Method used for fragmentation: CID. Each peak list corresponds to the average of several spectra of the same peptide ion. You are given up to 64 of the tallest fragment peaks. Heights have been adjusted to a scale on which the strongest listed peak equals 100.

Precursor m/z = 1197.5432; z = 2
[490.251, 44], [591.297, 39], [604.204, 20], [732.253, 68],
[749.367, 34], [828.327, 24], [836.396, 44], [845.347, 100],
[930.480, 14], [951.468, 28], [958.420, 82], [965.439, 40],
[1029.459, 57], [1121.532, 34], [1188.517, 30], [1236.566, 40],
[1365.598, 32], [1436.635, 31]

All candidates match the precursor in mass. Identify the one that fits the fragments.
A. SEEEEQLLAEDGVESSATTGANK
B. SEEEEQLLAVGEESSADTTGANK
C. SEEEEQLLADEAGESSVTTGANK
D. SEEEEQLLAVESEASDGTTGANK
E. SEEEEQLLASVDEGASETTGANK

Candidate A: SEEEEQLLAEDGVESSATTGANK.

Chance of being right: 0.99
Labelled peaks: 490.251 is y5 | 591.297 is y6 | 749.367 is y8 | 836.396 is y9 | 965.439 is y10 | 1121.532 is y12 | 1236.566 is y13 | 1365.598 is y14 | 1436.635 is y15 | 604.204 is b5 | 732.253 is b6 | 845.347 is b7 | 958.420 is b8 | 1029.459 is b9 | 951.468 is y19-H2O^2+ | 828.327 is b7-NH3 | 1188.517 is parent-H2O^2+